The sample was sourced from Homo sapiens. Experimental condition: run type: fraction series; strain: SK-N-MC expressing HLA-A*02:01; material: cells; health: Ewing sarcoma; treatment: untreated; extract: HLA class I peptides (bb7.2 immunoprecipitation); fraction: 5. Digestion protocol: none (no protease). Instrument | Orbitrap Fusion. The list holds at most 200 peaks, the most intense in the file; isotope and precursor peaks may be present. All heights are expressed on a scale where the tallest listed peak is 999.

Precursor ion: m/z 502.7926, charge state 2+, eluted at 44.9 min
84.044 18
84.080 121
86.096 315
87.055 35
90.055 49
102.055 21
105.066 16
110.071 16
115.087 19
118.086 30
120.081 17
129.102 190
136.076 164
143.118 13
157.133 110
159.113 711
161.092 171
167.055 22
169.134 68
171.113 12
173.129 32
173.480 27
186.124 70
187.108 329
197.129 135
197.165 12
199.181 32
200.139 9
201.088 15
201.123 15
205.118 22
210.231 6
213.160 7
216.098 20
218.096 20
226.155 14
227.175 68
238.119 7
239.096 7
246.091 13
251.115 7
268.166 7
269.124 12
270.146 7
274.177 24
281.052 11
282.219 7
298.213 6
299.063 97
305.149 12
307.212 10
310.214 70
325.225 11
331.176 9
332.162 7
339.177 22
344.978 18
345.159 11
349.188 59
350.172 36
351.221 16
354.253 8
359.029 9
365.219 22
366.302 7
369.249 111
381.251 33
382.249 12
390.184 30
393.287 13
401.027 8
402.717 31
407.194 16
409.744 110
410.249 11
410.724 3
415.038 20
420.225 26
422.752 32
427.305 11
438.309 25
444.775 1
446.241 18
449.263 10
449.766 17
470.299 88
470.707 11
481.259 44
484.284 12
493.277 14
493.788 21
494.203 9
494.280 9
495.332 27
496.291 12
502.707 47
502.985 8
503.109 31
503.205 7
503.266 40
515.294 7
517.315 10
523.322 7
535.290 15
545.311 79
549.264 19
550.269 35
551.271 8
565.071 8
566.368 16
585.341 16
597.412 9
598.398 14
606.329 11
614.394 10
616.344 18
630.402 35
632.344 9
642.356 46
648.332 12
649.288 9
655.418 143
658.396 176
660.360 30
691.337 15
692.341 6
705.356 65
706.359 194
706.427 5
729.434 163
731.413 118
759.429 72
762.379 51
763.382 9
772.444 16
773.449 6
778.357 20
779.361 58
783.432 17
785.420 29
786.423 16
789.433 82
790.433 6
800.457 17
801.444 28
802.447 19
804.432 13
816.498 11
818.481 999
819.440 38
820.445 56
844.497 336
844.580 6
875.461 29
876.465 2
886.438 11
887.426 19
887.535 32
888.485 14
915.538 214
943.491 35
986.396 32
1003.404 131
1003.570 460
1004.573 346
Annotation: {"90.055": "y_1", "161.092": "y_2", "274.177": "y_3", "470.299": "y_5", "598.398": "y_6", "655.418": "y_7", "818.481": "y_8", "409.744": "y_8^2", "187.108": "b_2", "350.172": "b_3", "407.194": "b_4", "535.290": "b_5", "632.344": "b_6", "731.413": "b_7", "844.497": "b_8", "422.752": "b_8^2", "915.538": "b_9", "332.162": "b_3-18", "449.263": "b_9-18^2", "159.113": "a_2", "816.498": "a_8", "887.535": "a_9", "493.788": "precursor-18^2", "169.134": "internal PV-28", "186.124": "internal GK", "197.129": "internal PV", "213.160": "internal VI", "226.155": "internal KP", "310.214": "internal PVI", "325.225": "internal KPV", "349.188": "internal YGK", "381.251": "internal PVIA", "382.249": "internal GKPV", "438.309": "internal KPVI", "446.241": "internal YGKP", "84.080": "Imm-K-17", "86.096": "Imm-L/I", "136.076": "Imm-Y", "410.249": "y_8^2 iso1"}
Candidate: SVYGKPVIAA
P(correct): 99%
Modified residues: none
Elemental formula: C47H77N11O13
Monoisotopic mass: 1003.5702 Da
Precursor error: +0.4 ppm
Bond coverage: 8 of 9
Protein's organism: Homo sapiens
Measured neutral mass: 1003.571 Da
Likely also present: ALLGVERASS, 2+, precursor 501.78. Ions: b_3 298.213, y_4 420.225, y_5 549.264, y_6 648.332, y_7 705.356